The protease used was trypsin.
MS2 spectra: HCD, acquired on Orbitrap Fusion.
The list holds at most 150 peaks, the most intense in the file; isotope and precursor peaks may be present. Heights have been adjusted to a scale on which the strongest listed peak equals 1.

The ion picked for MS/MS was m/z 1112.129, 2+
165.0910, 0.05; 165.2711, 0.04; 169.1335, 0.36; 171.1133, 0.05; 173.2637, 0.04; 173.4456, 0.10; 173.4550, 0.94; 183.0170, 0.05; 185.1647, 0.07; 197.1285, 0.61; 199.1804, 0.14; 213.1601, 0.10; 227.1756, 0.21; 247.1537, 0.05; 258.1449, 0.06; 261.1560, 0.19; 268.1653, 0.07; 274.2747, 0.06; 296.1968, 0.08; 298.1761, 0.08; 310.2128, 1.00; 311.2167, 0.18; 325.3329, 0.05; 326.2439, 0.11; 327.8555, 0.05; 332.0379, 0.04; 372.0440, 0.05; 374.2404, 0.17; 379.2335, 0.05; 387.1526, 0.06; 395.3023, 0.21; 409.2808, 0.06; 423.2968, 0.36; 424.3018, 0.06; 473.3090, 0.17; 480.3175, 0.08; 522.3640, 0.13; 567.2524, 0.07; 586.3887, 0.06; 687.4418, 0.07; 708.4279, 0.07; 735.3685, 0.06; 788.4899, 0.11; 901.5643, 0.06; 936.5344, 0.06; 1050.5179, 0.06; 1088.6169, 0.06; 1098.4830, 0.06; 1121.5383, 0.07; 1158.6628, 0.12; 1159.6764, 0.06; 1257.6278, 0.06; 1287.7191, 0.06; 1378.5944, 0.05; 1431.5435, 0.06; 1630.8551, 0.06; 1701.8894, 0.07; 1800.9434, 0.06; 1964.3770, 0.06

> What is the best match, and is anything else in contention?
* PVLIVADDIEGEALTTLVINK (confidence 99%)

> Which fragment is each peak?
169.13	a(2)
171.11	int(VA)
185.16	int(VL-CO)
197.13	b(2)
199.18	int(LI-CO)
213.16	int(VL)
227.18	int(LI)
261.16	y(2)
310.21	b(3)
311.22	b(3) isotope
326.24	int(VLI)
374.24	y(3)
387.15	int(EGEA)
395.30	a(4)
423.30	b(4)
424.30	b(4) isotope
473.31	y(4)
522.36	b(5)
586.39	y(5)
687.44	y(6)
708.43	b(7)
788.49	y(7)
901.56	y(8)
936.53	b(9)
1158.66	y(11)
1159.68	y(11) isotope
1287.72	y(12)
1630.86	y(15)
1701.89	y(16)
1800.94	y(17)

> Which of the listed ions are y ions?
y2, y3, y4, y5, y6, y7, y8, y11, y12, y15, y16 and y17.

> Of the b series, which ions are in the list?
b2, b3, b4, b5, b7 and b9.

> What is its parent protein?
Chaperonin GroEL (groEL, Q8R5X7), residues 244 to 264.

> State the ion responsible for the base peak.
The peak at m/z 310.2128 is assigned to b(3), which represents the first 3 residues (PVL), charge 1+.